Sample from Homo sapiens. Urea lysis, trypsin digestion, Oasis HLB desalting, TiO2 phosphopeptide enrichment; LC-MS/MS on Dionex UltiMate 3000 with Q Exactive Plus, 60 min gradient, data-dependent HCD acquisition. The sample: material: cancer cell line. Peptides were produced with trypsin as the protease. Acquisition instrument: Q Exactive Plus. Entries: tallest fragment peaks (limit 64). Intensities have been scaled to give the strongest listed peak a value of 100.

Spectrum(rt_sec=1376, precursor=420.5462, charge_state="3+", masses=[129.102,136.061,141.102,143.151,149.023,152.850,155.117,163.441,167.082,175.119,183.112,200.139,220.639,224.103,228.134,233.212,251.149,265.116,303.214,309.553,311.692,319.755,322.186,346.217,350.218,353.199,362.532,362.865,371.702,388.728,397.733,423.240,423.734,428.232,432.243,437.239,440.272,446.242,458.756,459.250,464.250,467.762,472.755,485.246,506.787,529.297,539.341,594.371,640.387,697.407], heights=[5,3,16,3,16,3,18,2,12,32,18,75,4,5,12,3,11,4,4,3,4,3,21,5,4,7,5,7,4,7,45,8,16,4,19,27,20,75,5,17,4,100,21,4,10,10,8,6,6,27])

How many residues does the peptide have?
11 residues long.

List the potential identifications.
{"NIAS(+79.97)PGTVHKR": 0.99}

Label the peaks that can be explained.
y1: 175.119
a2: 200.139
y3^2: 220.639
b2: 228.134
y2: 303.214
y5-H2O^2: 311.692
y7-H2O^2: 388.728
y7^2: 397.733
y3-NH3: 423.240
y8-H3PO4^2: 432.243
y3: 440.272
y9-H3PO4^2: 467.762
y4: 539.341
y5: 640.387
y6: 697.407

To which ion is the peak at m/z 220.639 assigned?
Peak at m/z 220.639, assigned y3^2: the last 3 residues (HKR), charge 2+.

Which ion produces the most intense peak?
Identity of m/z 467.762: y9-H3PO4^2 - the last 9 residues (ASPGTVHKR), charge 2+ after loss of phosphoric acid.

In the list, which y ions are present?
y1, y2, y3, y4, y5, y6 and y7.

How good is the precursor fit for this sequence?
The expected m/z is 420.5467, making the error -1.2 ppm.